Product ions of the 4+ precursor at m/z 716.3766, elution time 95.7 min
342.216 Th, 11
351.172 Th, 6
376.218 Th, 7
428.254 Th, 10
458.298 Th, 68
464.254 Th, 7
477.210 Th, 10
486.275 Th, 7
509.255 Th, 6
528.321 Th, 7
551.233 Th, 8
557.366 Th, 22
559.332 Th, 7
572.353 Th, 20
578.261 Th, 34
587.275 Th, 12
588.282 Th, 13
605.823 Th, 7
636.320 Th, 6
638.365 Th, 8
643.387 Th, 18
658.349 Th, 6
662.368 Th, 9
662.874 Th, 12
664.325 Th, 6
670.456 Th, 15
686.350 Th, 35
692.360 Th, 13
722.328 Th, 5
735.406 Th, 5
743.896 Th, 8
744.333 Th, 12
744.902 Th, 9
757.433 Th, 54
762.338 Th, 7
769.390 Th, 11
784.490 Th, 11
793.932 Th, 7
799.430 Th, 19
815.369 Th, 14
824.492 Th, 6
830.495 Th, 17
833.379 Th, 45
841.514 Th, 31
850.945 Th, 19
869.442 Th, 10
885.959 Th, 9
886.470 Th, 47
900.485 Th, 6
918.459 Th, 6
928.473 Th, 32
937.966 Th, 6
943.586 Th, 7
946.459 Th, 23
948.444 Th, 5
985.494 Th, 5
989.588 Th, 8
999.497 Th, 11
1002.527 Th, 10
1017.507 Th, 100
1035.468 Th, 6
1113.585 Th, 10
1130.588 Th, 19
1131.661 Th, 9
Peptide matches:
1) SRDVEVLEGKPIYVDC[Propionamide]FGNLVPLTK, probability 90%
Elemental formula: C129H208N32O39S
Intensity explained: 35%
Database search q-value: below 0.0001
From protein: Ankyrin-2 (ANK2, Q01484)
Protein's organism: Homo sapiens
Observed mass: 2861.477 Da
Order not fixed by the main ion series: S1-E5, V14-D15, P22-K25
Assignments: 458.298 y4; 557.366 y5; 670.456 y6; 784.490 y7; 841.514 y8; 587.275 b5; 686.350 b6; 799.430 b7; 928.473 b8; 985.494 b9; 1113.585 b10; 605.823 b11++; 662.368 b12++; 743.896 b13++; 850.945 b15++; 937.966 b16++; 769.390 b20+++; 824.492 y8-NH3; 486.275 y9-NH3++; 658.349 a6; 662.874 b12++ isotope

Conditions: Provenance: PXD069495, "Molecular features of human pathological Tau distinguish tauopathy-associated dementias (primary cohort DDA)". organism=Homo sapiens. Experimental condition: material: cerebral cortex; clinical group: chronic traumatic encephalopathy; extract: sarkosyl-insoluble fraction. Protein cleavage by trypsin. Instrument = timsTOF Pro.